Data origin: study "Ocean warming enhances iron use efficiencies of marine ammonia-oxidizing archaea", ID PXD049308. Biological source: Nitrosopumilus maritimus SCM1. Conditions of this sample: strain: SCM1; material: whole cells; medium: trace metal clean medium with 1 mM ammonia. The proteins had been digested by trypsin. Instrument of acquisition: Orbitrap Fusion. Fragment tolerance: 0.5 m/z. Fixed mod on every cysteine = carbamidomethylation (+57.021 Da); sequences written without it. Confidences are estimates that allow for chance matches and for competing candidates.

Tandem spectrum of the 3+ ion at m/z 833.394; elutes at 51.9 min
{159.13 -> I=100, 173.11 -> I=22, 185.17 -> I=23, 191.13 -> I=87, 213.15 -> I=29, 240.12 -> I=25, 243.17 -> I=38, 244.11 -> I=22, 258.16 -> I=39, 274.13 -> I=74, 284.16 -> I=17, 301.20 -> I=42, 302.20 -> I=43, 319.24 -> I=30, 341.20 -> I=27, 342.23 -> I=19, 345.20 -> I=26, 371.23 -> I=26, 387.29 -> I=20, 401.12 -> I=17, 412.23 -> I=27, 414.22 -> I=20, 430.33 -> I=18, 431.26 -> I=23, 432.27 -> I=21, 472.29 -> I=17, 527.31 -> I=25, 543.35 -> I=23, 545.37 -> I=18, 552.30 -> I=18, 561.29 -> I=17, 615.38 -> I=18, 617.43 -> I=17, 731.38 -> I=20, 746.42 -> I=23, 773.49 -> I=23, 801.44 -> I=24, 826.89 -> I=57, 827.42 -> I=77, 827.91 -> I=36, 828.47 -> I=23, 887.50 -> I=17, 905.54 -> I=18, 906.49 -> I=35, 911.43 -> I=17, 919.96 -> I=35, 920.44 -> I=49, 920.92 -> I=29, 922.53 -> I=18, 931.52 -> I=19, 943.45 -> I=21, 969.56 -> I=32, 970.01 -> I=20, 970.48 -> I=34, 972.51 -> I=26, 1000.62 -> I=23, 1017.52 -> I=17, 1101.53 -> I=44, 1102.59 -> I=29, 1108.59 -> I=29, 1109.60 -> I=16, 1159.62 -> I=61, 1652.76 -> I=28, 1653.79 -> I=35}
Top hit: TGDASLADKLESEGYDWVLEQTA (confidence 99%)
Share of listed intensity explained: 41% | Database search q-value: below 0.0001 | Species: Nitrosopumilus maritimus
Ion assignments:
{159.13 -> I=100 [?], 173.11 -> I=22 [y2-H2O or b4++], 185.17 -> I=23 [?], 191.13 -> I=87 [y2], 213.15 -> I=29 [?], 240.12 -> I=25 [?], 243.17 -> I=38 [?], 244.11 -> I=22 [?], 258.16 -> I=39 [?], 274.13 -> I=74 [b3], 284.16 -> I=17 [?], 301.20 -> I=42 [y3-H2O], 302.20 -> I=43 [y3-NH3], 319.24 -> I=30 [y3], 341.20 -> I=27 [?], 342.23 -> I=19 [?], 345.20 -> I=26 [b4], 371.23 -> I=26 [?], 387.29 -> I=20 [?], 401.12 -> I=17 [?], 412.23 -> I=27 [?], 414.22 -> I=20 [b5-H2O], 430.33 -> I=18 [b9++], 431.26 -> I=23 [y4-NH3], 432.27 -> I=21 [?], 472.29 -> I=17 [?], 527.31 -> I=25 [b6-H2O], 543.35 -> I=23 [y5-H2O], 545.37 -> I=18 [b6], 552.30 -> I=18 [?], 561.29 -> I=17 [y5], 615.38 -> I=18 [?], 617.43 -> I=17 [?], 731.38 -> I=20 [b8], 746.42 -> I=23 [?], 773.49 -> I=23 [?], 801.44 -> I=24 [?], 826.89 -> I=57 [b16++], 827.42 -> I=77 [?], 827.91 -> I=36 [?], 828.47 -> I=23 [?], 887.50 -> I=17 [?], 905.54 -> I=18 [?], 906.49 -> I=35 [?], 911.43 -> I=17 [?], 919.96 -> I=35 [b17++], 920.44 -> I=49 [?], 920.92 -> I=29 [?], 922.53 -> I=18 [?], 931.52 -> I=19 [?], 943.45 -> I=21 [y8-H2O], 969.56 -> I=32 [b18++], 970.01 -> I=20 [?], 970.48 -> I=34 [?], 972.51 -> I=26 [b10], 1000.62 -> I=23 [?], 1017.52 -> I=17 [?], 1101.53 -> I=44 [b11], 1102.59 -> I=29 [b11 isotope], 1108.59 -> I=29 [?], 1109.60 -> I=16 [?], 1159.62 -> I=61 [?], 1652.76 -> I=28 [b16], 1653.79 -> I=35 [b16 isotope]}